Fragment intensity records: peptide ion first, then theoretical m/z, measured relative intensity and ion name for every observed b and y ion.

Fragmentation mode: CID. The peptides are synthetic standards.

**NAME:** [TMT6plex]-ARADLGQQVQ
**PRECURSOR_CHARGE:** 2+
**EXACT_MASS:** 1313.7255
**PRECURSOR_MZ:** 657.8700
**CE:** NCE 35
#mz	Intensity	assignment
246.145	6	y2
301.207	3	b1
374.203	2	y3
378.732	2	b5++
407.243	4	b6++
457.308	7	b2
471.272	10	b7++
502.262	2	y4
507.770	3	y9++
528.346	9	b3
535.301	100	b8++
559.283	7	y5
584.835	100	b9++
643.372	64	b4
672.367	9	y6
756.457	6	b5
787.394	1	y7
813.478	5	b6
941.537	15	b7
1014.533	3	y9
1069.595	21	b8
1168.664	19	b9
END

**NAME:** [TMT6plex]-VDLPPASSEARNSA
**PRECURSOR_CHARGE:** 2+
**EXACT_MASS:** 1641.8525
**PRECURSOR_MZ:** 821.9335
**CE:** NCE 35
#mz	Intensity	assignment
329.239	8	b1
444.266	100	b2
447.231	5	y4
495.236	2	y10++
518.268	23	y5
543.762	5	y11++
557.350	45	b3
600.304	5	y12++
647.311	5	y6
654.402	8	b4
657.818	5	y13++
676.872	16	b11++
733.894	21	b12++
734.343	10	y7
751.455	17	b5
777.410	55	b13++
892.412	3	y9
909.524	4	b7
989.465	12	y10
996.556	3	b8
1086.517	86	y11
1125.599	17	b9
1196.636	3	b10
1199.601	66	y12
1314.628	17	y13
END

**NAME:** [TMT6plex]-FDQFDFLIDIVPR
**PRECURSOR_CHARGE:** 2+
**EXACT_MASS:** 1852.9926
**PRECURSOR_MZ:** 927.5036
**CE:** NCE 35
#mz	Intensity	assignment
272.172	4	y2
371.240	4	y3
377.239	7	b1
484.324	81	y4
492.266	51	b2
599.351	9	y5
620.324	9	b3
712.435	7	y6
739.388	5	y12++
767.393	8	b4
825.519	7	y7
882.419	94	b5
972.588	86	y8
1029.488	24	b6
1087.615	12	y9
1142.572	22	b7
1234.683	13	y10
1255.656	15	b8
1362.742	43	y11
1370.683	100	b9
1477.769	17	y12
1483.767	11	b10
1582.835	13	b11
1679.888	2	b12
END

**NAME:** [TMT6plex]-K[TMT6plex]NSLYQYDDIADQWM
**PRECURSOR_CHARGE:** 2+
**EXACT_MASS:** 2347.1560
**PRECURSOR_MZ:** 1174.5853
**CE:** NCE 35
#mz	Intensity	assignment
587.428	5	b1
678.390	6	b7++
701.471	4	b2
735.903	25	b8++
763.344	2	y6
788.503	4	b3
793.417	100	b9++
849.959	31	b10++
878.371	2	y7
885.477	20	b11++
901.587	11	b4
942.991	79	b12++
993.398	10	y8
1007.020	96	b13++
1064.651	18	b5
1100.060	34	b14++
1156.462	5	y9
1192.709	12	b6
1355.772	9	b7
1447.583	1	y11
1470.799	18	b8
1585.826	15	b9
1698.910	8	b10
1769.947	5	b11
1884.974	6	b12
END

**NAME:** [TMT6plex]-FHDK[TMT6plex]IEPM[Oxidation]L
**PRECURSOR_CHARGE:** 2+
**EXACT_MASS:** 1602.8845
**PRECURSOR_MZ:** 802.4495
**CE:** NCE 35
#mz	Intensity	assignment
279.137	1	y2
376.190	14	y3
377.239	7	b1
493.795	6	b4++
514.298	4	b2
550.337	14	b5++
614.858	100	b6++
629.324	47	b3
663.385	7	b7++
736.902	22	b8++
975.575	24	y6
986.582	3	b4
1090.602	4	y7
1099.666	8	b5
1227.661	7	y8
1228.709	38	b6
END

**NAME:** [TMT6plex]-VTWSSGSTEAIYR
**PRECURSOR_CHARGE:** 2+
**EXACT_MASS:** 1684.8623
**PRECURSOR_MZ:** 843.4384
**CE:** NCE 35
#mz	Intensity	assignment
329.239	43	b1
338.182	7	y2
376.701	13	y6++
430.286	33	b2
451.266	3	y3
522.303	63	y4
616.366	30	b3
651.346	10	y5
703.398	27	b4
752.394	10	y6
790.430	17	b5
847.451	7	b6
896.447	23	y8
934.483	13	b7
983.479	30	y9
1035.531	10	b8
1070.511	60	y10
1164.573	43	b9
1235.611	23	b10
1256.591	50	y11
1348.695	23	b11
1357.638	100	y12
1511.758	27	b12
END

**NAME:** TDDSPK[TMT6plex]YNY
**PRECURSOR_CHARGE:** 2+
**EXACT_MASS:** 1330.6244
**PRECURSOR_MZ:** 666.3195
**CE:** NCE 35
#mz	Intensity	assignment
217.082	6	b2
296.124	27	y2
332.109	12	b3
408.726	2	y4++
419.141	34	b4
437.229	5	b6++
457.253	69	y5++
459.187	17	y3
500.769	31	y6++
516.194	5	b5
518.761	16	b7++
558.282	78	y7++
575.783	81	b8++
615.796	5	y8++
816.445	8	y4
873.452	34	b6
913.498	100	y5
1000.530	19	y6
1036.515	53	b7
1115.557	9	y7
1150.558	2	b8
END

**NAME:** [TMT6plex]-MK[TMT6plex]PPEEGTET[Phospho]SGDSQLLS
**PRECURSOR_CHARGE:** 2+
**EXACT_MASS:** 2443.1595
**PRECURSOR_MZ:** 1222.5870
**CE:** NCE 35
#mz	Intensity	assignment
460.277	1	y4
547.309	2	y5
718.469	59	b2
719.357	9	y7
729.389	6	b9++
806.389	2	y8
815.521	1	b3
891.923	10	b12++
949.436	41	b13++
987.403	2	y9
992.952	2	b14++
1041.617	10	b5
1042.485	7	y17++
1056.982	15	b15++
1113.524	27	b16++
1116.446	1	y10
1170.659	100	b6
1274.515	3	y12
1328.728	3	b8
1457.771	5	b9
1629.653	11	y15
1726.705	20	y16
1897.865	2	b13
END

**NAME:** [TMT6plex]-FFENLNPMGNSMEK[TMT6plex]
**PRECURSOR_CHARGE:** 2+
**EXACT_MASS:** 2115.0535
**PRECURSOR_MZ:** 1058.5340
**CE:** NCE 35
#mz	Intensity	assignment
376.276	19	y1
377.239	12	b1
505.318	6	y2
524.307	9	b2
561.778	1	y8++
618.799	1	y9++
636.359	5	y3
653.350	23	b3
675.341	1	y10++
723.391	12	y4
732.363	1	y11++
767.393	34	b4
796.884	2	y12++
837.434	8	y5
870.418	9	y13++
880.477	36	b5
894.455	27	y6
994.520	100	b6
1025.496	11	y7
1091.572	4	b7
1122.548	99	y8
1222.613	11	b8
1236.591	36	y9
1279.634	4	b9
1349.675	11	y10
1393.677	6	b10
1463.718	16	y11
1480.709	2	b11
1592.761	5	y12
1611.750	2	b12
1739.829	8	y13
1740.792	13	b13
END